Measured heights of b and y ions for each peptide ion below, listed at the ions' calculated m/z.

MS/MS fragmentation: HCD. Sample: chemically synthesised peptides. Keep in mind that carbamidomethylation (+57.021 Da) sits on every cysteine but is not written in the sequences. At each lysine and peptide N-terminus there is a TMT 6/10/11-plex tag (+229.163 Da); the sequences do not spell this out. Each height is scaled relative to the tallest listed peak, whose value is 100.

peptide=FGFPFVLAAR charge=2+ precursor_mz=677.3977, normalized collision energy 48
175.119 <61.0> "y1"
246.156 <9.0> "y2"
317.193 <10.0> "y3"
377.239 <24.0> "b1"
387.237 <2.0> "y7^2+"
430.277 <10.0> "y4"
434.260 <48.0> "b2"
529.346 <6.0> "y5"
581.328 <100.0> "b3"
676.414 <4.0> "y6"
678.381 <7.0> "b4"
773.467 <12.0> "y7"
825.450 <35.0> "b5"
920.535 <1.0> "y8"
924.518 <7.0> "b6"
977.557 <5.0> "y9"

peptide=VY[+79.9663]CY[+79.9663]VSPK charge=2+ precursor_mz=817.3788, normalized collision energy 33
329.239 <51.0> "b1"
376.276 <33.0> "y1"
473.328 <100.0> "y2"
560.361 <39.0> "y3"
572.268 <18.0> "b2"
659.429 <10.0> "y4"
732.299 <6.0> "b3"
902.459 <4.0> "y5"
975.329 <11.0> "b4"
1062.489 <6.0> "y6"
1074.397 <17.0> "b5"
1161.429 <10.0> "b6"
1258.482 <4.0> "b7"
1305.519 <14.0> "y7"

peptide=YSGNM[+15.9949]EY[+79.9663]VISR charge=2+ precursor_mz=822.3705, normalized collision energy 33
175.119 <87.0> "y1"
262.151 <70.0> "y2"
375.235 <19.0> "y3"
393.234 <100.0> "b1"
474.303 <14.0> "y4"
480.266 <46.0> "b2"
537.287 <25.0> "b3"
554.231 <9.0> "y8^2+"
626.257 <6.0> "y10^2+"
651.330 <42.0> "b4"
717.333 <36.0> "y5"
798.365 <16.0> "b5"
846.376 <15.0> "y6"
927.408 <26.0> "b6"
993.411 <6.0> "y7"
1107.454 <10.0> "y8"
1164.475 <12.0> "y9"
1170.438 <16.0> "b7"
1251.508 <27.0> "y10"
1269.506 <21.0> "b8"
1382.590 <12.0> "b9"

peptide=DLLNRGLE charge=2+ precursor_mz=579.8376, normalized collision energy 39
148.060 <37.0> "y1"
261.145 <15.0> "y2"
345.197 <91.0> "b1"
421.258 <64.0> "b5^2+"
449.769 <37.0> "b6^2+"
458.281 <73.0> "b2"
474.267 <10.0> "y4"
506.311 <26.0> "b7^2+"
571.365 <83.0> "b3"
588.310 <16.0> "y5"
685.408 <46.0> "b4"
701.394 <18.0> "y6"
814.478 <100.0> "y7"

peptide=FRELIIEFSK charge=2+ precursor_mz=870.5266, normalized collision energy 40
376.276 <100.0> "y1"
377.239 <12.0> "b1"
463.308 <27.0> "y2"
533.340 <17.0> "b2"
565.842 <8.0> "b7^2+"
610.376 <30.0> "y3"
662.382 <10.0> "b3"
739.419 <16.0> "y4"
775.466 <8.0> "b4"
852.503 <20.0> "y5"
888.550 <6.0> "b5"
965.587 <8.0> "y6"
1078.671 <6.0> "y7"
1130.677 <16.0> "b7"
1207.714 <6.0> "y8"
1364.778 <4.0> "b9"

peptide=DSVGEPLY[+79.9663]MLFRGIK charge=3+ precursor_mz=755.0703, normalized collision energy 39
345.197 <60.0> "b1"
351.745 <12.0> "y4^2+"
376.276 <53.0> "y1"
425.279 <26.0> "y5^2+"
432.229 <35.0> "b2"
481.821 <10.0> "y6^2+"
489.360 <12.0> "y2"
531.298 <28.0> "b3"
546.381 <57.0> "y3"
588.319 <23.0> "b4"
668.856 <6.0> "y8^2+"
702.482 <3.0> "y4"
717.362 <100.0> "b5"
773.925 <74.0> "y10^2+"
814.414 <3.0> "b6"
838.446 <5.0> "y11^2+"
849.551 <4.0> "y5"
859.415 <9.0> "b12^2+"
866.957 <24.0> "y12^2+"
887.925 <2.0> "b13^2+"
916.491 <6.0> "y13^2+"
927.498 <13.0> "b7"
944.468 <4.0> "b14^2+"
960.007 <15.0> "y14^2+"
962.635 <2.0> "y6"
1093.675 <2.0> "y7"
1170.528 <7.0> "b8"
1301.569 <5.0> "b9"
1336.705 <2.0> "y8"

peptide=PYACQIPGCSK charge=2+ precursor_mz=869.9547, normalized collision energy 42
327.223 <4.0> "b1"
376.276 <20.0> "y1"
463.308 <19.0> "y2"
490.286 <45.0> "b2"
561.323 <36.0> "b3"
623.338 <10.0> "y3"
680.360 <9.0> "y4"
721.354 <43.0> "b4"
777.413 <100.0> "y5"
849.413 <56.0> "b5"
890.497 <7.0> "y6"
962.497 <12.0> "b6"
1178.586 <2.0> "y8"
1249.623 <1.0> "y9"

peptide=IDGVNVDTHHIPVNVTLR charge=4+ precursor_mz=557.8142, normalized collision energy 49
175.119 <47.7> "y1"
288.203 <10.8> "y2"
343.254 <30.8> "b1"
389.251 <16.9> "y3"
458.281 <95.4> "b2"
488.319 <15.4> "y4"
515.303 <100.0> "b3"
590.812 <1.5> "b9^2+"
602.362 <30.8> "y5"
614.371 <35.4> "b4"
701.430 <13.8> "y6"
728.414 <38.5> "b5"
798.483 <47.7> "y7"
827.482 <9.2> "b6"
911.567 <12.3> "y8"
942.509 <30.8> "b7"
943.498 <10.8> "y17^2+"
1043.557 <13.8> "b8"
1048.626 <7.7> "y9"
1180.616 <3.1> "b9"

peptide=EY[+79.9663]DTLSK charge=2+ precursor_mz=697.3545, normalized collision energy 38
359.213 <41.0> "b1"
376.276 <100.0> "y1"
463.308 <71.0> "y2"
576.392 <30.0> "y3"
602.242 <17.0> "b2"
677.440 <83.0> "y4"
717.269 <96.0> "b3"
792.466 <15.0> "y5"
818.317 <17.0> "b4"
931.401 <20.0> "b5"
1018.433 <18.0> "b6"
1035.496 <21.0> "y6"

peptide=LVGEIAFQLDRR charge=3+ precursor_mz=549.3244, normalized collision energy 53
166.114 <48.0> "y2^2+"
175.119 <100.0> "y1"
280.169 <1.0> "y4^2+"
331.220 <12.0> "y2"
343.254 <73.0> "b1"
344.198 <2.0> "y5^2+"
442.323 <30.0> "b2"
453.251 <3.0> "y7^2+"
499.344 <42.0> "b3"
628.387 <64.0> "b4"
652.359 <1.0> "y11^2+"
741.471 <8.0> "b5"
812.508 <3.0> "b6"

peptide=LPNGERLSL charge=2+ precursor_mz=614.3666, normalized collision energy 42
132.102 <7.0> "y1"
219.134 <16.0> "y2"
332.218 <1.0> "y3"
343.254 <100.0> "b1"
440.307 <2.0> "b2"
443.243 <2.0> "y8^2+"
448.761 <22.0> "b6^2+"
488.319 <12.0> "y4"
505.303 <2.0> "b7^2+"
548.819 <4.0> "b8^2+"
554.350 <8.0> "b3"
611.371 <11.0> "b4"
617.362 <1.0> "y5"
674.383 <4.0> "y6"
740.414 <10.0> "b5"
788.426 <5.0> "y7"
885.479 <55.0> "y8"

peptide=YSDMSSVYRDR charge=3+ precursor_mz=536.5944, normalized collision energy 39
175.119 <75.0> "y1"
223.627 <1.0> "y3^2+"
290.146 <9.0> "y2"
305.159 <7.0> "y4^2+"
354.693 <4.0> "y5^2+"
393.234 <9.0> "b1"
441.725 <6.0> "y7^2+"
480.266 <9.0> "b2"
507.245 <74.0> "y8^2+"
564.759 <3.0> "y9^2+"
595.292 <100.0> "b3"
608.275 <10.0> "y10^2+"
659.819 <5.0> "b9^2+"
717.332 <24.0> "b10^2+"
813.365 <9.0> "b5"
900.397 <9.0> "b6"
999.465 <2.0> "b7"